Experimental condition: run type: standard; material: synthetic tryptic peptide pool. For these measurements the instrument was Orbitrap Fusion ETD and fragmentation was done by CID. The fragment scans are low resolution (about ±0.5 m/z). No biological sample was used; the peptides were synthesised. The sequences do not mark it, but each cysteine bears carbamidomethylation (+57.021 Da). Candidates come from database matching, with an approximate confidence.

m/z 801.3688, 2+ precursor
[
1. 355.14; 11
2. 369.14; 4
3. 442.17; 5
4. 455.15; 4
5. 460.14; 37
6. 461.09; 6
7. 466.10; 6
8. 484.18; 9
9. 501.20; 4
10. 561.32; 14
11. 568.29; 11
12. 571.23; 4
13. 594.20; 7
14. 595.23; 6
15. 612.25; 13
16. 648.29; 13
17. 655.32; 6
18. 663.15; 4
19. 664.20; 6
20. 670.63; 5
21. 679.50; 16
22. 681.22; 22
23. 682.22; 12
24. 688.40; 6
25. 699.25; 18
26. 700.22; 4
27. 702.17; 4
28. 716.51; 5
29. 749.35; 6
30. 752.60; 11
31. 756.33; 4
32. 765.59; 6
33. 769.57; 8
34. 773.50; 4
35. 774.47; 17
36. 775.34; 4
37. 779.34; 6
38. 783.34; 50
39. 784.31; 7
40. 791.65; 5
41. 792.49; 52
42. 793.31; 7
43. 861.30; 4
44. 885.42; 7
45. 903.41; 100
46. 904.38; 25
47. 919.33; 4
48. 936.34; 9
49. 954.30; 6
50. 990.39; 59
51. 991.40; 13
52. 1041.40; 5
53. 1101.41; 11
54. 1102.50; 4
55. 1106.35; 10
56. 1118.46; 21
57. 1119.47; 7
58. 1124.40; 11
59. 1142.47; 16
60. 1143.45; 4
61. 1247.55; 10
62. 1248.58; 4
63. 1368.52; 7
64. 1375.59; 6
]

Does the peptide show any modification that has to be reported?
No reportable modification.

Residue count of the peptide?
Residue count: 15.

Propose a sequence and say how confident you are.
* PEQEQSPGTSTPESK	confident, 99%

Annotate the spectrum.
| m/z | ion |
|---|---|
| 355.14 | b3 |
| 442.17 | y4-H2O |
| 460.14 | y4 |
| 461.09 | y4 isotope |
| 466.10 | b4-H2O |
| 484.18 | b4 |
| 561.32 | y5 |
| 594.20 | b5-H2O |
| 612.25 | b5 |
| 648.29 | y6 |
| 679.50 | y13-H2O++ |
| 681.22 | b6-H2O |
| 688.40 | y13++ |
| 699.25 | b6 |
| 700.22 | b6 isotope |
| 749.35 | y7 |
| 779.34 | b7-NH3 |
| 792.49 | p-H2O++ |
| 885.42 | y9-H2O |
| 903.41 | y9 |
| 904.38 | y9 isotope |
| 936.34 | b9-H2O |
| 954.30 | b9 |
| 990.39 | y10 |
| 991.40 | y10 isotope |
| 1041.40 | b10 |
| 1101.41 | y11-NH3 |
| 1102.50 | y11-NH3 isotope |
| 1118.46 | y11 |
| 1119.47 | y11 isotope |
| 1124.40 | b11-H2O |
| 1142.47 | b11 |
| 1143.45 | b11 isotope |
| 1247.55 | y12 |
| 1248.58 | y12 isotope |
| 1368.52 | b13 |
| 1375.59 | y13 |

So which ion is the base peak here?
The signal at m/z 903.41 corresponds to y9, namely the last 9 residues (PGTSTPESK), charge 1+.

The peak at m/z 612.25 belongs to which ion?
That's b5 at m/z 612.25, in other words the first 5 residues (PEQEQ), charge 1+.